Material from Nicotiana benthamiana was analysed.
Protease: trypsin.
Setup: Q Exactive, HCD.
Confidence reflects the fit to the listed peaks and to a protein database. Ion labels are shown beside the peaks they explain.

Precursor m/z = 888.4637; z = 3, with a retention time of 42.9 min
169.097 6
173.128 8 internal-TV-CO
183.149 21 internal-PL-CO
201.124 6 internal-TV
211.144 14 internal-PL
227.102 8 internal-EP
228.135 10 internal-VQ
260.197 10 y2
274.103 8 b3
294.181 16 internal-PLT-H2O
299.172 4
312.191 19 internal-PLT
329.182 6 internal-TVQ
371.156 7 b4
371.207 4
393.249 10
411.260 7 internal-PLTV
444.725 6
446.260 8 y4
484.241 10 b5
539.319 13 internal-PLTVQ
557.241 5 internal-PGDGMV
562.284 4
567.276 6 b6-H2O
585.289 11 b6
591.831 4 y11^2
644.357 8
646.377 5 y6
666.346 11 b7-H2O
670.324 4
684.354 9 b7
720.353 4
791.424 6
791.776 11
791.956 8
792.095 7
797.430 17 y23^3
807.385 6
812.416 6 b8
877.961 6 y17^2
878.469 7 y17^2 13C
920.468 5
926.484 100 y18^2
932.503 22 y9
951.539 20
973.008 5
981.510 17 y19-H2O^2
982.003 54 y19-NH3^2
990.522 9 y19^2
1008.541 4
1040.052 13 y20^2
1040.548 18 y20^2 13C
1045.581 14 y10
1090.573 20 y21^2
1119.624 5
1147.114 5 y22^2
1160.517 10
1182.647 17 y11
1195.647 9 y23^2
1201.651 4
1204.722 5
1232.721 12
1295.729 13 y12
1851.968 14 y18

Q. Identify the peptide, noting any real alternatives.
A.
  SGEPLTVQPGDGMVLHLSQASLGELK, probability 99%